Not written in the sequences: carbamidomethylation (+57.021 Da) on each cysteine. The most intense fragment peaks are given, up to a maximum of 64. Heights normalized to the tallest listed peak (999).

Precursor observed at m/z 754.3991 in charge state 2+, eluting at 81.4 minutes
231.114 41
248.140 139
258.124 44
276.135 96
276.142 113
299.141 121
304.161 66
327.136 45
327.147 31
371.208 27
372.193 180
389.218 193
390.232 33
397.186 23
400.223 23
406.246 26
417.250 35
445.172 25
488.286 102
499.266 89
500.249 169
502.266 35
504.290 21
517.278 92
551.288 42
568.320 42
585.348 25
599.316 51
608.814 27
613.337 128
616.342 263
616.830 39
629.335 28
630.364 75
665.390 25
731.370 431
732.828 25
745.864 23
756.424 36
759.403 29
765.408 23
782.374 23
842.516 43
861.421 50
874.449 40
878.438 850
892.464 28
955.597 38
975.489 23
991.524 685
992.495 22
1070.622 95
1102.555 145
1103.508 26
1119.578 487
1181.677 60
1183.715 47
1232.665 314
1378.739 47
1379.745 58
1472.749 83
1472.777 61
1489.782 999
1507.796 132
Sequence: QFLQLFDQALER
Confidence in the match: near certain
Also possible: n/a
Chemical formula: C69H106N18O20
Precursor error: +0.4 ppm
Share of listed intensity explained: 68%
Bond coverage: 10 of 11
Observed mass: 1506.784 Da
Residues the ladder does not order: E11-R12
Peak annotations:
mz,ion
248.140,a2
258.124,b2-H2O
276.135,b2
304.161,y2
371.208,b3-H2O
372.193,b3-NH3
389.218,b3
400.223,y3-NH3
417.250,y3
488.286,y4
499.266,b4-H2O
500.249,b4-NH3
517.278,b4
551.288,y9-H2O(2+)
599.316,y5-NH3
613.337,b5-NH3
616.342,y5
616.830,y10(2+)
630.364,b5
731.370,y6
861.421,y7-NH3
874.449,b7-H2O
878.438,y7
892.464,b7
991.524,y8
1102.555,y9-NH3
1119.578,y9
1232.665,y10
1379.745,y11
1507.796,prec

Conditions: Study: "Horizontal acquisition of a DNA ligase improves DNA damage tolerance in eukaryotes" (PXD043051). In terms of species, the sample is from Adineta vaga. Experimental condition: material: whole animal soluble protein extract. Digestion was done with trypsin. Instrument of acquisition: timsTOF Pro.